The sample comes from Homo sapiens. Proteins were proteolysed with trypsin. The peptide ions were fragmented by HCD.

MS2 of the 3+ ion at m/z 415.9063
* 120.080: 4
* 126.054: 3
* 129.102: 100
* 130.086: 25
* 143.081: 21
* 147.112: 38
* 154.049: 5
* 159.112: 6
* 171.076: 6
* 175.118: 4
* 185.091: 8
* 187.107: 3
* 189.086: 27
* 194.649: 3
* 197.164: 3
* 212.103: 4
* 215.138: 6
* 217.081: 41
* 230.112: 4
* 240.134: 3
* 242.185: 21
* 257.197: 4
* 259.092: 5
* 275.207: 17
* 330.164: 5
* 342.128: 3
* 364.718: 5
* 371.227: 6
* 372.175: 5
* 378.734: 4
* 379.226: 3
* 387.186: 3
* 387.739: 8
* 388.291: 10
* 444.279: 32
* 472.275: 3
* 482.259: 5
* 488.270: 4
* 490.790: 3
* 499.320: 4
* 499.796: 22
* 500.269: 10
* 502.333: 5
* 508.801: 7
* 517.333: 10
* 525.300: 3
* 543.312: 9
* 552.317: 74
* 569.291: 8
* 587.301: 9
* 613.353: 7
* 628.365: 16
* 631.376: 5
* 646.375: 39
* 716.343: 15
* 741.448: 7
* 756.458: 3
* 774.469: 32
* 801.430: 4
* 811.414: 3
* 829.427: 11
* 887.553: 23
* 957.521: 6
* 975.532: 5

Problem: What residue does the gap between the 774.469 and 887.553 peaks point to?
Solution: The match is leucine or isoleucine (L/I): gap 113.084, residue mass 113.084.

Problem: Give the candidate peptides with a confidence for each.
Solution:
1. (+43.01)-VSELKEELKK, probability 99%

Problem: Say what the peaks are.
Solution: 129.102 -> y1-18 | 130.086 -> y1-17 | 143.081 -> b1 | 147.112 -> y1 | 189.086 -> int(SE-28) | 194.649 -> y3^2 | 212.103 -> b2-18 | 217.081 -> int(SE) | 230.112 -> b2 | 242.185 -> int(LK) | 257.197 -> y2-18 | 259.092 -> int(EE) | 275.207 -> y2 | 330.164 -> int(SEL) | 371.227 -> int(ELK) | 372.175 -> int(EEL) | 378.734 -> y6-18^2 | 379.226 -> y6-17^2 | 387.186 -> int(KEE) | 387.739 -> y6^2 | 388.291 -> y3 | 444.279 -> y7^2 | 499.320 -> y4-18 | 499.796 -> y8-18^2 | 500.269 -> int(ELKE) | 508.801 -> y8^2 | 517.333 -> y4 | 543.312 -> y9-18^2 | 552.317 -> y9^2 | 628.365 -> y5-18 | 646.375 -> y5 | 756.458 -> y6-18 | 774.469 -> y6 | 887.553 -> y7

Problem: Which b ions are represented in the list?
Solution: b1 and b2.

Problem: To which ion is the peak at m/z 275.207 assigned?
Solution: m/z 275.207 is y2: the last 2 residues (KK), charge 1+.

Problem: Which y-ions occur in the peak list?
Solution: y1, y2, y3, y4, y5, y6, y7, y8 and y9.